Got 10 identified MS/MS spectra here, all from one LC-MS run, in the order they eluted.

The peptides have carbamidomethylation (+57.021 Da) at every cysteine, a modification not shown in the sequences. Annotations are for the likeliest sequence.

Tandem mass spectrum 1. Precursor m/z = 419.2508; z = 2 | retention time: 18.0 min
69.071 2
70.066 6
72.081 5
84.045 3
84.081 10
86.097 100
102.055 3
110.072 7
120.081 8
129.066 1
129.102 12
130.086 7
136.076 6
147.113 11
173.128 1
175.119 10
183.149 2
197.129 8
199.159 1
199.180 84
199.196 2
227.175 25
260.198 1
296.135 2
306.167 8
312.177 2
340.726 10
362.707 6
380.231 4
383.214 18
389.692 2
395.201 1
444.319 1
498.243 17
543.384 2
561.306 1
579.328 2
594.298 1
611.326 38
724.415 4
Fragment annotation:
175.119	y1
312.177	y2
383.214	y3
498.243	y4
611.326	y5
306.167	y5++
724.415	y6
362.707	y6++
227.175	b2
594.298	y5-NH3
199.180	a2
86.097	imm. L/I
110.072	imm. H
ID: IILDAHR
Reliability: 0.99
Other contenders: none
Source protein: Glutamate synthase [NADH] (PSYICH_LOCUS5645, A0A9P0GCQ0)
Taxon: Psylliodes chrysocephalus

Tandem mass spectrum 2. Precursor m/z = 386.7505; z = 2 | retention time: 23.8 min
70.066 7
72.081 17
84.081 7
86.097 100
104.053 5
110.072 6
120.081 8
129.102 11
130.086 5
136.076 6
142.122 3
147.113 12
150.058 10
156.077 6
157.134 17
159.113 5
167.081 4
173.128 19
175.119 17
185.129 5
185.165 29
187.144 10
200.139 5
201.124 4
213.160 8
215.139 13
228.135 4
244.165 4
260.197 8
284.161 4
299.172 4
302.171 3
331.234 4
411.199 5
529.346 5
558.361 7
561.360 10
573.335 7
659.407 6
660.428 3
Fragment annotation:
147.113	y1
260.197	y2
331.234	y3
558.361	y5
659.407	y6
215.139	b2
129.102	y1-H2O
130.086	y1-NH3
187.144	a2
157.134	int(IA-CO)
185.129	int(IA)
200.139	int(NI-CO)
228.135	int(NI)
299.172	int(NIA)
84.081	imm. K-NH3
86.097	imm. L/I
ID: LTNIALK
Reliability: 0.95
Other contenders: none
Source protein: Uncharacterized protein (PSYICH_LOCUS8954, A0A9P0CUD5)
Taxon: Psylliodes chrysocephalus

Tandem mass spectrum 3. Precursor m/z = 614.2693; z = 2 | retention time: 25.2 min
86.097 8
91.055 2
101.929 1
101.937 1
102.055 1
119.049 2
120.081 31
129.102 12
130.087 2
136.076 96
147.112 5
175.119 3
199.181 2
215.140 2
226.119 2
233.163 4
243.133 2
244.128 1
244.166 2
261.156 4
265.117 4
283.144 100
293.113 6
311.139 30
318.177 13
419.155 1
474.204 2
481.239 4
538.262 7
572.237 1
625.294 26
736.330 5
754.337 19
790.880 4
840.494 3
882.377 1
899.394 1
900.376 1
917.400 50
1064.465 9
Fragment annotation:
147.112	y1
261.156	y2
318.177	y3
481.239	y4
538.262	y5
625.294	y6
754.337	y7
917.400	y8
1064.465	y9
311.139	b2
474.204	b3
129.102	y1-H2O
130.087	y1-NH3
244.128	y2-NH3
736.330	y7-H2O
899.394	y8-H2O
900.376	y8-NH3
283.144	a2
265.117	int(YE-CO)
293.113	int(YE)
102.055	imm. E
120.081	imm. F
136.076	imm. Y
ID: YFYESGYGNK
Reliability: 0.99
Other contenders: none
Source protein: Multiple inositol polyphosphate phosphatase 1 (PSYICH_LOCUS9251, A0A9P0CY99)
Taxon: Psylliodes chrysocephalus

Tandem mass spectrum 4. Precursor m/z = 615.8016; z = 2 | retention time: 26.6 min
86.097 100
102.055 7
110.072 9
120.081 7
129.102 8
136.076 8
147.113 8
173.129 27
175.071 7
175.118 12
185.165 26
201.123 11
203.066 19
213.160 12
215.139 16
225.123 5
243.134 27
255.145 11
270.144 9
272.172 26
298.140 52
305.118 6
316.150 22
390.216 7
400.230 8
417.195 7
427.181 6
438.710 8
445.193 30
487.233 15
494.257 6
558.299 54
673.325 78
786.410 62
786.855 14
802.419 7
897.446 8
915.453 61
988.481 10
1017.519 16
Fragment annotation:
175.118	y1
272.172	y2
400.230	y3
558.299	y5
673.325	y6
786.410	y7
915.453	y8
203.066	b2
316.150	b3
445.193	b4
255.145	y2-NH3
897.446	y8-H2O
298.140	b3-H2O
427.181	b4-H2O
175.071	a2
417.195	a4
173.129	int(SI-CO)
201.123	int(SI)
215.139	int(IE-CO)
225.123	int(IE-H2O)
243.134	int(IE)
86.097	imm. L/I
102.055	imm. E
ID: DSIEIDGTQPR
Reliability: 0.99
Other contenders: none
Source protein: Papilin (PSYICH_LOCUS11658, A0A9P0D704)
Taxon: Psylliodes chrysocephalus

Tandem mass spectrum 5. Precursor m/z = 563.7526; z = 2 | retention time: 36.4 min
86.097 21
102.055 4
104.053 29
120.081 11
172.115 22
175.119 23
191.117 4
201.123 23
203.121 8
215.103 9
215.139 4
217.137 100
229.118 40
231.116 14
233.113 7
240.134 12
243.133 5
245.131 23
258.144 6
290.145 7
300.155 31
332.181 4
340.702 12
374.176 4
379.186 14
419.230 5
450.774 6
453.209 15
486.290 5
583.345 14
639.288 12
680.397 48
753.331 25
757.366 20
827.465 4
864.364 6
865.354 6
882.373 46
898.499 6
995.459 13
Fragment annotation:
175.119	y1
290.145	y2
453.209	y3
639.288	y4
753.331	y5
882.373	y6
995.459	y7
245.131	b2
374.176	b3
864.364	y6-H2O
865.354	y6-NH3
217.137	a2
215.139	int(LE-CO)
243.133	int(LE)
86.097	imm. L/I
102.055	imm. E
104.053	imm. M
ID: MLENWYDR
Reliability: 0.99
Other contenders: none
Source protein: NADH dehydrogenase [ubiquinone] 1 beta subcomplex subunit 9 (PSYICH_LOCUS13901, A0A9P0DBY4)
Taxon: Psylliodes chrysocephalus
Further peaks fit a co-eluting peptide: VEAFPPPEIK [z=2] - b2 229.118, b3 300.155, y4 486.290, y5 583.345, y6 680.397, y7 827.465, y8 898.499

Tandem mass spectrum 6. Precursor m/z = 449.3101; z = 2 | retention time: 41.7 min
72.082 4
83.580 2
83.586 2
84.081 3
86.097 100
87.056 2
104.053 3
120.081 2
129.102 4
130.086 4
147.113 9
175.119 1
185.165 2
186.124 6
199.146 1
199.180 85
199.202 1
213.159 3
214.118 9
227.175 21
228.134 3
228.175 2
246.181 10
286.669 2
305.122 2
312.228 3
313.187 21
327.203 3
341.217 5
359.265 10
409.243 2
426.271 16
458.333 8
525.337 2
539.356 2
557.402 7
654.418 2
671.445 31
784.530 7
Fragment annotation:
147.113	y1
246.181	y2
359.265	y3
458.333	y4
557.402	y5
671.445	y6
784.530	y7
227.175	b2
341.217	b3
539.356	b5
129.102	y1-H2O
130.086	y1-NH3
654.418	y6-NH3
199.180	a2
185.165	int(VI-CO)
186.124	int(NV-CO)
199.146	int(VV)
213.159	int(VI)
214.118	int(NV)
228.134	int(LN)
312.228	int(VVI)
313.187	int(NVV)
327.203	int(LNV)
426.271	int(LNVV)
72.082	imm. V
84.081	imm. K-NH3
86.097	imm. L/I
87.056	imm. N
ID: LLNVVIVK
Reliability: 0.99
Other contenders: none
Source protein: Apolipophorin (PSYICH_LOCUS3168, A0A9P0CET2)
Taxon: Psylliodes chrysocephalus

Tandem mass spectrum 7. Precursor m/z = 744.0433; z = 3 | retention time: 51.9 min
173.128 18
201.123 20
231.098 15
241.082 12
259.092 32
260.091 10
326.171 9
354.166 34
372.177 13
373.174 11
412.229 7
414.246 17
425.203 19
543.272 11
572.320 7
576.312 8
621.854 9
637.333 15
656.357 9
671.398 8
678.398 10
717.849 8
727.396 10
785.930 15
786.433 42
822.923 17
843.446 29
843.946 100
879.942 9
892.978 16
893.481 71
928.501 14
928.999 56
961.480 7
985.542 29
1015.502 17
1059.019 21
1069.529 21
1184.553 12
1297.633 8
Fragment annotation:
412.229	y4
543.272	y5
656.357	y6
727.396	y7
1069.529	y10
1184.553	y11
1297.633	y12
717.849	y13++
822.923	y15++
879.942	y16++
1015.502	y19++
1059.019	y20++
201.123	b2
373.174	b4
173.128	a2
326.171	int(IDP)
576.312	int(PLHID)
ID: LSGDVNPLHIDPNMALMAGHK
Reliability: 0.99
Other contenders: none
Source protein: Peroxisomal multifunctional enzyme type 2 (PSYICH_LOCUS8535, A0A9P0GF57)
Taxon: Psylliodes chrysocephalus

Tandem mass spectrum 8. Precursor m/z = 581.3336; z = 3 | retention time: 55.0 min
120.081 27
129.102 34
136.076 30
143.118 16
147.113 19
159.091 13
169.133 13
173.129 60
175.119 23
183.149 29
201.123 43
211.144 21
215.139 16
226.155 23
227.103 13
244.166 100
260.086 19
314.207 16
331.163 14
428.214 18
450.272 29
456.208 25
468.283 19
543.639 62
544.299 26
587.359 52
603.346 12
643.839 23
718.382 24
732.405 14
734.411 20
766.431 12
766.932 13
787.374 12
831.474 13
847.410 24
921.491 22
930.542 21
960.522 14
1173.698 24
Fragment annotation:
147.113	y1
244.166	y2
1173.698	y10
587.359	y10++
766.431	y14++
543.639	y15+++
211.144	b2
643.839	b12++
129.102	y1-H2O
226.155	y2-H2O
183.149	a2
260.086	int(SDG)
456.208	int(PSDGV)
766.932	y14++ isotope
ID: LPSDGVPEIHLQLVPK
Reliability: 0.90
Other contenders: none
Source protein: DNA/pantothenate metabolism flavoprotein C-terminal domain-containing protein (PSYICH_LOCUS13943, A0A9P0D780)
Taxon: Psylliodes chrysocephalus

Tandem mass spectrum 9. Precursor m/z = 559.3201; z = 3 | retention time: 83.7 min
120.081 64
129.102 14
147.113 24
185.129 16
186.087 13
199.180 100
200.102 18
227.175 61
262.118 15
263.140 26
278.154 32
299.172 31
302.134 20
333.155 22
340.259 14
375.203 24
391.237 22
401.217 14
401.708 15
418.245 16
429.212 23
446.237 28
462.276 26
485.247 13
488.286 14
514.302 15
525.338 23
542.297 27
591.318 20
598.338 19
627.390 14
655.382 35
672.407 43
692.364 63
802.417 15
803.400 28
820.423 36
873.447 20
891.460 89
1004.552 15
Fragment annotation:
147.113	y1
278.154	y2
391.237	y3
462.276	y4
591.318	y5
692.364	y6
820.423	y7
891.460	y8
446.237	y8++
1004.552	y9
227.175	b2
340.259	b3
525.338	b5
672.407	b6
129.102	y1-H2O
802.417	y7-H2O
803.400	y7-NH3
401.708	y7-H2O++
873.447	y8-H2O
655.382	b6-NH3
199.180	a2
185.129	int(LA)
186.087	int(AN)
200.102	int(AQ)
262.118	int(NF)
299.172	int(LAN)
302.134	int(TEA)
333.155	int(ANF)
375.203	int(NFL)
120.081	imm. F
ID: LLLANFLAQTEALMK
Reliability: 0.99
Other contenders: none
Source protein: Glucose-6-phosphate isomerase (PSYICH_LOCUS11552, A0A9P0D3Q4)
Taxon: Psylliodes chrysocephalus

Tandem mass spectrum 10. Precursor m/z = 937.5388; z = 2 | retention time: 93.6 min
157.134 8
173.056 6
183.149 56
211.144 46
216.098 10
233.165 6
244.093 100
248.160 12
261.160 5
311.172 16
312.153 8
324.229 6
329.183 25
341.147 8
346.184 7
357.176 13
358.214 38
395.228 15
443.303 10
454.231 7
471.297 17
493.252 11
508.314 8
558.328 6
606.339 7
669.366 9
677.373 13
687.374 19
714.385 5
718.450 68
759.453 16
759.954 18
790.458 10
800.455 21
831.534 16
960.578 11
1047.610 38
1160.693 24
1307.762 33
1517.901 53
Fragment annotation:
248.160	y2
395.228	y3
508.314	y4
718.450	y6
831.534	y7
960.578	y8
1047.610	y9
1160.693	y10
1307.762	y11
1517.901	y13
759.453	y13++
173.056	b2
244.093	b3
357.176	b4
454.231	b5
714.385	b7
216.098	a3
329.183	a4
183.149	int(IP-CO)
211.144	int(IP)
233.165	int(IF-CO)
261.160	int(IF)
324.229	int(IPI)
358.214	int(PIF)
471.297	int(IPIF)
558.328	int(PIFLS)
687.374	int(PIFLSE)
759.954	y13++ isotope
ID: GDAIPIFLSEIPLLFTK
Reliability: 0.99
Other contenders: none
Source protein: Acetyl-CoA hydrolase (PSYICH_LOCUS1176, A0A9P0CIF1)
Taxon: Psylliodes chrysocephalus
Further peaks fit a co-eluting peptide: ELDEM(+15.99)VNEATGPINFTQLLALFGNR [z=3] - y3 346.184, y4 493.252, y5 606.339, y6 677.373, y7 790.458

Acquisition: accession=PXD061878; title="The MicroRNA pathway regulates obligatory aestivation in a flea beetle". Sample organism: Psylliodes chrysocephalus. Sample details: material: whole body, adult females (pool of 4). The digest was prepared with trypsin. Instrument = Q Exactive; fragmentation = HCD.